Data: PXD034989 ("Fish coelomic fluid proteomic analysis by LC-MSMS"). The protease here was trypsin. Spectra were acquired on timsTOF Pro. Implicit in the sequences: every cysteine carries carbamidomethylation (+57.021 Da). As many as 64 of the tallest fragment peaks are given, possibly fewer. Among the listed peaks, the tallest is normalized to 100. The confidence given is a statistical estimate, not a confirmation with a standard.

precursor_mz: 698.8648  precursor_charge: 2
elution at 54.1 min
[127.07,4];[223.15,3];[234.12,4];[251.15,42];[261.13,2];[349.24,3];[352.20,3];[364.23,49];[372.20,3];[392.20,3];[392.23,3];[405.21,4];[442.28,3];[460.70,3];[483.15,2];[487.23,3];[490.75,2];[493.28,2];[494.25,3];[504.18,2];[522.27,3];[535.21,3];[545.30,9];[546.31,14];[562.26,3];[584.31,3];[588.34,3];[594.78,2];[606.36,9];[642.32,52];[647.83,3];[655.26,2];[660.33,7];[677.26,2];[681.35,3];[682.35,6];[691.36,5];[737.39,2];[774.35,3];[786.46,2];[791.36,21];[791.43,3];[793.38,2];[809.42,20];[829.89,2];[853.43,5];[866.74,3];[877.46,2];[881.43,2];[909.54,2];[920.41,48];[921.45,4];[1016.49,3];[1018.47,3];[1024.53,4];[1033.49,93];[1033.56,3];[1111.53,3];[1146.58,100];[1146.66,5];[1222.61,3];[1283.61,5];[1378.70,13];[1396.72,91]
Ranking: {"LHILEMDQEIR": "99%"}
Modifications: none
Molecular formula: C60H101N17O19S
Calculated mass: 1395.7180 Da
Mass error: -2.1 ppm
Intensity explained: 76%
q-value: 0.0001
Precursor neutral mass: 1395.715 Da
Assignments:
223.15 → a(2)
251.15 → b(2)
364.23 → b(3)
460.70 → y(7)++
490.75 → b(8)++
493.28 → int(HILE)
504.18 → int(EMDQ)
545.30 → y(4)
588.34 → b(5)-H2O
606.36 → b(5)
642.32 → y(10)++
660.33 → y(5)
737.39 → b(6)
774.35 → y(6)-NH3
791.36 → y(6)
920.41 → y(7)
1033.49 → y(8)
1146.58 → y(9)
1222.61 → b(10)
1396.72 → precursor